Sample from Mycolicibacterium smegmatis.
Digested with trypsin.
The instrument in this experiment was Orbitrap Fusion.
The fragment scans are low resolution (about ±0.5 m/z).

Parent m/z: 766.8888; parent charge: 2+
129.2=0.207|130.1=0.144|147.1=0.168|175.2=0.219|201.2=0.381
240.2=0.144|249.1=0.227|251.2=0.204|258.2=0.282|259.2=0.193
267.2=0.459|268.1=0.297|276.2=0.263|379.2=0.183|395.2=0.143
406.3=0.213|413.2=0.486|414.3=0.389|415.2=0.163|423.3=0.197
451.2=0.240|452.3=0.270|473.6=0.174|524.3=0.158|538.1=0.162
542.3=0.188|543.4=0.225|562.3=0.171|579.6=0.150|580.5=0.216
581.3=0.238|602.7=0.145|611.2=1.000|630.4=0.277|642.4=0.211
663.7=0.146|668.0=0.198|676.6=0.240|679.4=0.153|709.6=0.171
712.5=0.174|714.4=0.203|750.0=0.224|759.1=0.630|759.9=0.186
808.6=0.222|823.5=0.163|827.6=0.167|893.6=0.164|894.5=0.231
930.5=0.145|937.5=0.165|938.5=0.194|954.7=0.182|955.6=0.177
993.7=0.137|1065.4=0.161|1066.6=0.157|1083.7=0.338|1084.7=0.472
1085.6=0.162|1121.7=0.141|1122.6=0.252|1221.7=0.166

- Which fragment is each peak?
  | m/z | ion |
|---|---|
| 129.2 | y1-18 |
| 147.1 | y1 |
| 201.2 | b2 |
| 258.2 | y2-18 |
| 276.2 | y2 |
| 395.2 | y3-18 |
| 413.2 | y3 |
| 423.3 | a4 |
| 451.2 | b4 |
| 524.3 | y4-18 |
| 542.3 | y4 |
| 562.3 | b5-18 |
| 712.5 | y6 |

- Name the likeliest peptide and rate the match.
  1) EALHEQLAVEHEK	near certain, 99%

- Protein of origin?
  Propionyl-CoA carboxylase beta chain (MSMEG_4329, A0R0B6), residues 416 to 428.

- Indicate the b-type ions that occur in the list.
  b2 and b4.

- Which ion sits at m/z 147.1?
  At m/z 147.1 the ion is y1, which denotes the last residue (K), charge 1+.

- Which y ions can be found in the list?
  y1, y2, y3, y4 and y6.